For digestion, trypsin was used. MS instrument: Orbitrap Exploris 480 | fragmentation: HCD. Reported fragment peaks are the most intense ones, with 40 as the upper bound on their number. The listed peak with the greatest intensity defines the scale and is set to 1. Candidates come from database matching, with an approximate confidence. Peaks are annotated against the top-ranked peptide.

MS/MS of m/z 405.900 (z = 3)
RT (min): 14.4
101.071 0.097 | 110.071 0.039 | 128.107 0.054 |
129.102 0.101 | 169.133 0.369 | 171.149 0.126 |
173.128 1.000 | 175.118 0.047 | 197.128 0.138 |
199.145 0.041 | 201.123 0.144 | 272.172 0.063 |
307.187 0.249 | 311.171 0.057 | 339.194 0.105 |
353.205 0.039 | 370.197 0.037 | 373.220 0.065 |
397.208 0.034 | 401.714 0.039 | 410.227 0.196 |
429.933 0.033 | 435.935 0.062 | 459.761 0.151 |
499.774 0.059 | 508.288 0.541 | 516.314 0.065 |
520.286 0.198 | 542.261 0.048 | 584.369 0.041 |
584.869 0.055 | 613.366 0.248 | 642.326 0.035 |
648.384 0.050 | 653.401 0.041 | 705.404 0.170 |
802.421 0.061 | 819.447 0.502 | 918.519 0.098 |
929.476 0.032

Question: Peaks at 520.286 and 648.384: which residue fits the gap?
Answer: The step is 128.098; lysine (K) has residue mass 128.095 and matches it.

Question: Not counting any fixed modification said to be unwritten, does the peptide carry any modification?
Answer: No.

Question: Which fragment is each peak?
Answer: a2+ (173.128) | y9++ (508.288) | y7+ (819.447) | internal VP-CO (169.133) | y4+ (520.286) | y7++ (410.227) | y6+ (705.404) | y8++ (459.761) | b2+ (201.123) | internal VP (197.128) | y9+++ (339.194) | y8+ (918.519) | y3+ (373.220) | y2+ (272.172) | y7-NH3+ (802.421) | y9-NH3++ (499.774) | internal PVN (311.171) | y5+ (648.384) | y1+ (175.118) | y7-NH3++ (401.714) | y6++ (353.205)

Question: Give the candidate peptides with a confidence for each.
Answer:
1. TVPVNGKFTPR (99%)